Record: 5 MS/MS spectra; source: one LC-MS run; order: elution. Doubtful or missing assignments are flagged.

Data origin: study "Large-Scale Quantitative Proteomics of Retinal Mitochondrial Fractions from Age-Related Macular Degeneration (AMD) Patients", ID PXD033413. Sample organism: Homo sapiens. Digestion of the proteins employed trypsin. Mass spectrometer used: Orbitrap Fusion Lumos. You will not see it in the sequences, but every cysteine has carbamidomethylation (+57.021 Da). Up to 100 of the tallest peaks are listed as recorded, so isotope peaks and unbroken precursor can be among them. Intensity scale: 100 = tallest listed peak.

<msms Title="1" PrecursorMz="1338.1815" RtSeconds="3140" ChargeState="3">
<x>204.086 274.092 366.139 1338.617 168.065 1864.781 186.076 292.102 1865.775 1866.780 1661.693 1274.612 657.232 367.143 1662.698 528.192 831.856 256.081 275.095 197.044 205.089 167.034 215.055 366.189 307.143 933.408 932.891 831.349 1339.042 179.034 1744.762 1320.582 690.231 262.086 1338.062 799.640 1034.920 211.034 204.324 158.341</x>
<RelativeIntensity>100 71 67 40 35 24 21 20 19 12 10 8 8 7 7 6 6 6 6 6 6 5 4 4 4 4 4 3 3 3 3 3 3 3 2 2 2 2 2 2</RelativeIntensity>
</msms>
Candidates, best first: not identified

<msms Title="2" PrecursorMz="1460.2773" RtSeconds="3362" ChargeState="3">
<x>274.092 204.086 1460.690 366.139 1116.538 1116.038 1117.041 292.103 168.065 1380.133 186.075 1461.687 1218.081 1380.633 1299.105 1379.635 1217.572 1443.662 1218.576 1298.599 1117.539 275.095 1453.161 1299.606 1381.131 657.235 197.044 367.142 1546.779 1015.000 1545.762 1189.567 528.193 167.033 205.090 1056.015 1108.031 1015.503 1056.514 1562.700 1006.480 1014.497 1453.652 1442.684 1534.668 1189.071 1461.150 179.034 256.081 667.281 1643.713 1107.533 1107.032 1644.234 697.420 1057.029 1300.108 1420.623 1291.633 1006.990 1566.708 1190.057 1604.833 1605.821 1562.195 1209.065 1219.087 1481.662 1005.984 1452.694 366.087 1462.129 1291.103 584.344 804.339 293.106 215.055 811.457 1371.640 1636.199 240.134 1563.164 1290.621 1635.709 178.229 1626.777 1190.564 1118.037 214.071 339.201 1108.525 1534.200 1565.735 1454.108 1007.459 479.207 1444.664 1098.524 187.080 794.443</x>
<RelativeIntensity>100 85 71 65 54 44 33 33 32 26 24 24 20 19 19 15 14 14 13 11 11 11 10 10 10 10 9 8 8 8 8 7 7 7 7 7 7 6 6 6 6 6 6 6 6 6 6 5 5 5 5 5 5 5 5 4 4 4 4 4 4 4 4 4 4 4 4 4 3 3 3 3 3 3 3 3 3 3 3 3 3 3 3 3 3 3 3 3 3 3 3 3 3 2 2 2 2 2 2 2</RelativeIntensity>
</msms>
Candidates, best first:
- VASVININPN[+2350.8304]TTHSTGSCR (fairly high)
PTMs: an N-glycan of composition HexNAc4Hex5Fuc1NeuAc2 on N10; Elemental formula: C172H284N34O95S; Mass error: -1.3 ppm; Cleavages seen: 6 of 18; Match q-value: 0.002
Interpreted peaks:
- HexNAc-2H2O oxonium, 168.065
- HexNAc-H2O oxonium, 186.075
- HexNAc-H2O oxonium isotope, 187.080
- HexNAc oxonium, 204.086
- HexNAc oxonium isotope, 205.090
- b3-H2O, 240.134
- NeuAc-H2O oxonium, 274.092
- NeuAc-H2O oxonium isotope, 275.095
- NeuAc oxonium, 292.103
- NeuAc oxonium isotope, 293.106
- b4-H2O, 339.201
- HexHexNAc oxonium, 366.139
- HexHexNAc oxonium isotope, 367.142
- y4, 479.207
- Hex2HexNAc oxonium, 528.193
- b6, 584.344
- HexHexNAcNeuAc oxonium, 657.235
- y6, 667.281
- b7, 697.420
- b8-NH3, 794.443
- y7, 804.339
- b8, 811.457
- Y0++, 1014.497
- Y0++ isotope, 1015.000
- Y0++ 2nd isotope, 1015.503
- Y1++, 1116.038
- Y1++ isotope, 1116.538
- Y1++ 2nd isotope, 1117.041
- Y1++ 3rd isotope, 1117.539
- Y1+Fuc++, 1189.071
- Y1+Fuc++ isotope, 1189.567
- Y2++, 1217.572
- Y2++ isotope, 1218.081
- Y2++ 2nd isotope, 1218.576
- Y2++ 3rd isotope, 1219.087
- Y2+Fuc++, 1290.621
- Y3++, 1298.599
- Y3++ isotope, 1299.105
- Y3++ 2nd isotope, 1299.606
- Y3++ 3rd isotope, 1300.108
- Y4++, 1379.635
- Y4++ isotope, 1380.133
- Y4++ 2nd isotope, 1380.633
- Y4++ 3rd isotope, 1381.131

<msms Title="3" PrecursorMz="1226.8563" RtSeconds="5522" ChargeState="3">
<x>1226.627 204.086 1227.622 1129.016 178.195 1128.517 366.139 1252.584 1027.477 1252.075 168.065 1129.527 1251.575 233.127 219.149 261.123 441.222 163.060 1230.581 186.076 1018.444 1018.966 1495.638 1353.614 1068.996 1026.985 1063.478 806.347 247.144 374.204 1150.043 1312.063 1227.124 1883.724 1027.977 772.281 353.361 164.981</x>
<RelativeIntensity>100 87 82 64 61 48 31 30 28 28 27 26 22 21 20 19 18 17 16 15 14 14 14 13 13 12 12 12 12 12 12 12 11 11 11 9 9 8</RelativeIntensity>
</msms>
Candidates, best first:
- VFPYISAMVNN[+1378.4757]GSLSYDHER isolated at M+1 (fairly high)
PTMs: an N-glycan of composition HexNAc2Hex6 on N11; Elemental formula: C154H237N29O72S; Cleavages seen: 4 of 19; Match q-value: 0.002
Interpreted peaks:
- HexNAc-2H2O oxonium, 168.065
- HexNAc-H2O oxonium, 186.076
- HexNAc oxonium, 204.086
- a2, 219.149
- b2, 247.144
- internal-PY, 261.123
- HexHexNAc oxonium, 366.139
- y3, 441.222
- y6, 806.347
- y18-NH3++, 1018.444
- y18++, 1026.985
- y9, 1063.478
- Y0++, 1150.043
- Y1++, 1251.575
- Y1++ isotope, 1252.075
- Y1++ 2nd isotope, 1252.584

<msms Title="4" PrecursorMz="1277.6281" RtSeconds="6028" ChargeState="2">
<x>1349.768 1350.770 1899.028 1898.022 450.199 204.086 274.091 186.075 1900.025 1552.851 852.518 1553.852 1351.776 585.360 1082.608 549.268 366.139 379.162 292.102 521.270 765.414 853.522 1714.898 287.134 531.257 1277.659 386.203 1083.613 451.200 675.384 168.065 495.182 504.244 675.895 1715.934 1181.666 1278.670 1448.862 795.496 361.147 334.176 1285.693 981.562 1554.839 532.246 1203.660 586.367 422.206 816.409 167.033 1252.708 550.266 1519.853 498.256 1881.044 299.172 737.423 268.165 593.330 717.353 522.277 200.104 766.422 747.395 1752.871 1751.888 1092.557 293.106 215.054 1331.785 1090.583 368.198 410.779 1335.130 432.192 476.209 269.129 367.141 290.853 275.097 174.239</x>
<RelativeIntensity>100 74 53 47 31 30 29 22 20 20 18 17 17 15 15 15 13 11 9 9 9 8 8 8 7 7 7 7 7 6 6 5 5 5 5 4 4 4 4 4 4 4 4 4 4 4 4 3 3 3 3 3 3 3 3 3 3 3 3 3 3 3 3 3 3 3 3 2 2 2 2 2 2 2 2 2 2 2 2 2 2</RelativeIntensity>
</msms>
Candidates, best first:
- YSQAVPAVTEGPIPEVLK, carrying O-linked sugar of composition HexNAc1Hex1NeuAc1 (+656.228 Da) at an undetermined site (fairly high)
Interpreted peaks:
- HexNAc-2H2O oxonium, 168.065
- HexNAc-H2O oxonium, 186.075
- internal-QA, 200.104
- HexNAc oxonium, 204.086
- internal-AVP, 268.165
- NeuAc-H2O oxonium, 274.091
- NeuAc-H2O oxonium isotope, 275.097
- internal-SQA, 287.134
- NeuAc oxonium, 292.102
- NeuAc oxonium isotope, 293.106
- internal-QAV, 299.172
- b3-H2O, 361.147
- HexHexNAc oxonium, 366.139
- HexHexNAc oxonium isotope, 367.141
- b3, 379.162
- internal-SQAV, 386.203
- a4, 422.206
- b4-H2O, 432.192
- b4, 450.199
- b4 isotope, 451.200
- internal-PAVTE, 498.256
- a5, 521.270
- a5 isotope, 522.277
- b5-H2O, 531.257
- b5-NH3, 532.246
- b5, 549.268
- b5 isotope, 550.266
- y5, 585.360
- y5 isotope, 586.367
- y13++, 675.384
- b7, 717.353
- y7, 795.496
- y8, 852.518
- y8 isotope, 853.522
- y9, 981.562
- y10, 1082.608
- y10 isotope, 1083.613
- y11, 1181.666
- y12, 1252.708
- y13, 1349.768
- y13 isotope, 1350.770
- y13 2nd isotope, 1351.776
- y15, 1519.853
- b17, 1751.888
- Y0, 1898.022
- Y0 isotope, 1899.028
- Y0 2nd isotope, 1900.025

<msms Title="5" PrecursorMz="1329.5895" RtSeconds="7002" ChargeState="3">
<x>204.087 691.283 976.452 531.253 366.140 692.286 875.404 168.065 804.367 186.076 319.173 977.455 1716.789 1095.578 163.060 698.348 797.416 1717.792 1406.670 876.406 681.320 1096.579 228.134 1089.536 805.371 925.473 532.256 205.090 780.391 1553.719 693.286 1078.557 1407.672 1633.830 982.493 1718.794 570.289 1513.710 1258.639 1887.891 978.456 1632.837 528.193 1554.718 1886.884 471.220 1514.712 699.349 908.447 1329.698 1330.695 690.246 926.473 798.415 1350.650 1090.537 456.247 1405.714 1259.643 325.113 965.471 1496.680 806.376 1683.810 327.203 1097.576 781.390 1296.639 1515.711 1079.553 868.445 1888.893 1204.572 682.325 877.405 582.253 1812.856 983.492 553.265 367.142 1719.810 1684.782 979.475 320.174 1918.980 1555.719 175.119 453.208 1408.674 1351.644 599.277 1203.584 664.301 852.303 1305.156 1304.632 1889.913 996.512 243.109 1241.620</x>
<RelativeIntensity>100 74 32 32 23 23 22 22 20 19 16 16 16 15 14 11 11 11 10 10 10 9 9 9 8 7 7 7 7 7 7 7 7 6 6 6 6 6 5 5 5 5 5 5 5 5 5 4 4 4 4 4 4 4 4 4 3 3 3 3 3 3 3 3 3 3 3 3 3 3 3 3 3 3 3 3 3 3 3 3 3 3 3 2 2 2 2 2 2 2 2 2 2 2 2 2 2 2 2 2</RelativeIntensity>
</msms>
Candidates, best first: no reliable match